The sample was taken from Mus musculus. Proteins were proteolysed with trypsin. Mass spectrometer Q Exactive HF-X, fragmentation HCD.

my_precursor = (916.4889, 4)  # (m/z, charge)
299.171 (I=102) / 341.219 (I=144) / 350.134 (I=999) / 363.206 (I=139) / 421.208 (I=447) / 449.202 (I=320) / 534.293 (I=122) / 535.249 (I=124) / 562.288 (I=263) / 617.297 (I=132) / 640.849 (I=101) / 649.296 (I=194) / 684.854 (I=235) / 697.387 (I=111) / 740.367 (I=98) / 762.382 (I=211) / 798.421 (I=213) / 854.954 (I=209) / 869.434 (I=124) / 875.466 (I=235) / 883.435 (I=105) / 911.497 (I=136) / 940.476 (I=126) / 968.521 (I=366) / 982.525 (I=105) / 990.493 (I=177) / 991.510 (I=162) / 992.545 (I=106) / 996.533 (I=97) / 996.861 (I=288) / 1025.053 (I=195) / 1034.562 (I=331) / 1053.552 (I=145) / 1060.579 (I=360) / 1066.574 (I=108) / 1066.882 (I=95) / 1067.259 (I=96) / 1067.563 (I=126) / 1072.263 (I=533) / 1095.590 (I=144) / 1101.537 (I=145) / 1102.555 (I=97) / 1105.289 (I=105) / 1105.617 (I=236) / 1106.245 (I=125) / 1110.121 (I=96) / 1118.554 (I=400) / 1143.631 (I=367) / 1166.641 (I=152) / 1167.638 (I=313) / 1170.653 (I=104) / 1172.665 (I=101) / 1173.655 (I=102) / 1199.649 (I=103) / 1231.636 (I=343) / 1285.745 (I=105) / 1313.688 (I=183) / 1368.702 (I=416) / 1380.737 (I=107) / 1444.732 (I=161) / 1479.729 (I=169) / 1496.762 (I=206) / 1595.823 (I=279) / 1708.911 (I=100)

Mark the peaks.
299.17 -> internal AIN, 341.22 -> internal INL, 350.13 -> b(3)+, 363.21 -> y(3)+, 421.21 -> a(4)+, 449.20 -> b(4)+, 534.29 -> b(10)-NH3++, 535.25 -> y(5)+, 562.29 -> b(5)+, 649.30 -> y(6)+, 684.85 -> y(12)++, 740.37 -> y(13)-NH3++, 762.38 -> y(7)+, 798.42 -> y(14)++, 854.95 -> y(15)++, 875.47 -> y(8)+, 911.50 -> y(16)++, 968.52 -> y(17)++, 990.49 -> y(9)+, 996.86 -> y(27)+++, 1025.05 -> y(18)++, 1034.56 -> b(19)++, 1060.58 -> y(19)++, 1072.26 -> y(29)+++, 1101.54 -> y(10)-NH3+, 1105.29 -> y(30)+++, 1105.62 -> y(30)+++ iso1, 1110.12 -> y(20)++, 1118.55 -> y(10)+, 1143.63 -> y(31)+++, 1166.64 -> y(21)-H2O++, 1199.65 -> b(11)+, 1231.64 -> y(11)+, 1313.69 -> b(12)+, 1368.70 -> y(12)+, 1444.73 -> b(13)+, 1479.73 -> y(13)-NH3+, 1496.76 -> y(13)+, 1595.82 -> y(14)+, 1708.91 -> y(15)+

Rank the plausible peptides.
1) YADVIIPRGVDNMVAINLIVQHIQDILNGDLCK 0.99

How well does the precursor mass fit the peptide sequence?
We calculate m/z 916.4904, so the error is -1.6 ppm.

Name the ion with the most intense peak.
The annotation at m/z 350.134 is b(3)+, which stands for the first 3 residues (YAD), charge 1+.

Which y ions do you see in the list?
y3, y5, y6, y7, y8, y9, y10, y11, y12, y13, y14, y15, y16, y17, y18, y19, y20, y27, y29, y30 and y31.